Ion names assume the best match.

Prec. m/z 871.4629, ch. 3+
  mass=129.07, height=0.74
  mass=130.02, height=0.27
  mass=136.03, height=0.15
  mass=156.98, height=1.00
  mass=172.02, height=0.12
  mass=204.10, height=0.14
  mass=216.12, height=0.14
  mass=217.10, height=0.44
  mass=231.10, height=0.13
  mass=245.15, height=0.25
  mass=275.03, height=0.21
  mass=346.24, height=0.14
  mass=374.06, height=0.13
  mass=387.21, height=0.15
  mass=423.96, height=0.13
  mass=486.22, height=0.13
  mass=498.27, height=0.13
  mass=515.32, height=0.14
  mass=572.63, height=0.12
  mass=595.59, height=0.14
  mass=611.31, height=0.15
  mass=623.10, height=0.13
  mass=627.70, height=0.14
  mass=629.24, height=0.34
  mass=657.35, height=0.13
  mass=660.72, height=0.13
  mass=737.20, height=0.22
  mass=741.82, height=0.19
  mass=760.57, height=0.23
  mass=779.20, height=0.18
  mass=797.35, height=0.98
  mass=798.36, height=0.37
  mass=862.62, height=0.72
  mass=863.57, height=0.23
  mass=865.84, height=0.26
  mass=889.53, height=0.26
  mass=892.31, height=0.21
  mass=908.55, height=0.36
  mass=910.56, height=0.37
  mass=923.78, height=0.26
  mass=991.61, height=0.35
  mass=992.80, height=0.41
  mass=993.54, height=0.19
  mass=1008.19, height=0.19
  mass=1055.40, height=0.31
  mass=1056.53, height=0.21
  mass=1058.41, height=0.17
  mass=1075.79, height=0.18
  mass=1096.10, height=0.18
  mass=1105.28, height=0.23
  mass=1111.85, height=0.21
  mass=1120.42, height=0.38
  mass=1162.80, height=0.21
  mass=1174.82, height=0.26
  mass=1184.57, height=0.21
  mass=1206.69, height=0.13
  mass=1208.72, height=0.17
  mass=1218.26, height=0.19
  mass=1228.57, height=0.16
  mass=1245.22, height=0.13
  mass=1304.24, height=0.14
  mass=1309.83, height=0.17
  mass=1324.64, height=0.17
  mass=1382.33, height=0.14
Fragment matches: 204.10 y2 | 275.03 y3 | 346.24 y4 | 629.24 y6 | 797.35 y8 | 910.56 y9 | 1208.72 y12 | 1309.83 y13 | 862.62 y17++ | 991.61 y19++ | 1055.40 y20++ | 1120.42 y21++ | 1184.57 y22++ | 245.15 b2 | 374.06 b3 | 889.53 b7 | 908.55 b16++ | 992.80 b18++ | 129.07 y1-H2O | 515.32 y5-NH3 | 611.31 y6-H2O | 217.10 a2 | 865.84 precursor-H2O+++ | 798.36 y8 M+1
Peptide call: MLEEKEEPGFLTGLKIPAPWAAGK 0.99
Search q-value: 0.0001; Protein: HECT domain E3 ubiquitin protein ligase 4 (Hectd4, E9Q2E4); Position in protein: 1045-1068; Stretches of unproven order: M1-L2, P8-L11, G13-K15, P17-A18, P19-W20, G23-K24

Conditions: The sample is from Mus musculus. The sample: strain: Swiss; material: brain synaptic membrane fraction; time: postnatal day 15. The proteins had been digested by trypsin. The spectra come from Orbitrap Fusion, and fragmentation was by HCD. Fragments were measured at unit resolution, so match them within 0.5 m/z.